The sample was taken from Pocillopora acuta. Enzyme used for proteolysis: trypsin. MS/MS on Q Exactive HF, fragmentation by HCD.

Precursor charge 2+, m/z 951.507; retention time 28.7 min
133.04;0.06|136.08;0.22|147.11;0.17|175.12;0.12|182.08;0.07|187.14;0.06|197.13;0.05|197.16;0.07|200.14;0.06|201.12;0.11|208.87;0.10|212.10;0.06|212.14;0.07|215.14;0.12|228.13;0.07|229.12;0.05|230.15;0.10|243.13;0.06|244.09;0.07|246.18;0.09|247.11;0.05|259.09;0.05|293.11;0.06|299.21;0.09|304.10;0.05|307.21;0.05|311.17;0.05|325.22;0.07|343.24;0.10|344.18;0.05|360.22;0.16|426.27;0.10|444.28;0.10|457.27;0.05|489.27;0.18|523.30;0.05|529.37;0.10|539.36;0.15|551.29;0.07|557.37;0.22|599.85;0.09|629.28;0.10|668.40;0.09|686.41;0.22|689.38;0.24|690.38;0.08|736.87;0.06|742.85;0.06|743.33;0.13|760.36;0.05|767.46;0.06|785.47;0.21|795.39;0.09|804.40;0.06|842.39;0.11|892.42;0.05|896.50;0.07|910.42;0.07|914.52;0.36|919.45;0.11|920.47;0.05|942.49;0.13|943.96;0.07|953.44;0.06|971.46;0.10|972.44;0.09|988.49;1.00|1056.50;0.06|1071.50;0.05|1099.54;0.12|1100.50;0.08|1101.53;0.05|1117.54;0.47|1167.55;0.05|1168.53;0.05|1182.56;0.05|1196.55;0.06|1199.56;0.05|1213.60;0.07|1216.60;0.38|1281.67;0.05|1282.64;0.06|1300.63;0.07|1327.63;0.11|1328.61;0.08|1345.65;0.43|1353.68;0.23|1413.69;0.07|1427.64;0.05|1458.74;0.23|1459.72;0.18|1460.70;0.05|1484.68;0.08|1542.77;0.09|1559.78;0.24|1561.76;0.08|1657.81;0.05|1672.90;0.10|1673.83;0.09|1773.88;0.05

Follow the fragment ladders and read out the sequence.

The precursor's neutral mass is 1900.999 Da, given m/z 951.507 and charge 2+.

The y series is read from the C-terminus and starts from water plus a proton (19.018):
y1 147.11: +128.09 = K
y2 246.18: +99.07 = V
y3 360.22: +114.04 = N
y4 489.27: +129.05 = E
y6 689.38: +200.11 = a gap (could be L/I + S, or T + V, in either order)
y7 804.40: +115.02 = D
y9 988.49: +184.09 = a gap (could be P + S, in either order)
y10 1117.54: +129.05 = E
y11 1216.60: +99.06 = V
y12 1345.65: +129.05 = E
y13 1458.74: +113.09 = L/I
y14 1559.78: +101.04 = T
Gap between the last y ion and the whole peptide (MH+): 342.23 = a gap (residues unknown)

b series, reading in from the N-terminus, initial value a proton (1.007):
b2 230.15: +229.14 = a gap (could be K + T, in either order)
b3 343.24: +113.09 = L/I
b4 444.28: +101.04 = T
b5 557.37: +113.09 = L/I
b6 686.41: +129.04 = E
b7 785.47: +99.06 = V
b8 914.52: +129.05 = E
b(n) 1542.77: +628.25 = a gap (residues unknown)
Mass difference, last b ion to MH+ minus H2O: 341.23 = a gap (residues unknown)

Together the steps give <gap 229.14>LTLEVE<gap 184.09>D<gap 200.11>ENVK, with each open stretch written as its mass. L stands for leucine or isoleucine, which have the same mass.

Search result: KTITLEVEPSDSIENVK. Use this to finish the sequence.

KT weighs 229.143, for the gap of 229.14.
PS weighs 184.085, for the gap of 184.09.
SI weighs 200.116, for the gap of 200.11.
Whole peptide: calculated 1900.999 Da, measured 1900.999.

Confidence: firm, 99%
Labelled peaks:
147.11,y1
187.14,int(TI-CO)
197.13,int(TI-H2O)
201.12,int(SI)
212.14,b2-H2O
215.14,int(TI)
229.12,int(EV)
230.15,b2
243.13,int(LE)
244.09,int(EN)
246.18,y2
325.22,b3-H2O
343.24,b3
344.18,int(TLE)
360.22,y3
426.27,b4-H2O
444.28,b4
457.27,int(ITLE)
489.27,y4
529.37,a5
539.36,b5-H2O
557.37,b5
629.28,int(PSDSIE)
668.40,b6-H2O
686.41,b6
689.38,y6
767.46,b7-H2O
785.47,b7
804.40,y7
896.50,b8-H2O
914.52,b8
942.49,prec-H2O^2+
971.46,y9-NH3
988.49,y9
1099.54,y10-H2O
1100.50,y10-NH3
1117.54,y10
1199.56,y11-NH3
1216.60,y11
1282.64,b12-H2O
1327.63,y12-H2O
1328.61,y12-NH3
1345.65,y12
1458.74,y13
1542.77,b14
1559.78,y14
1672.90,y15
1773.88,y16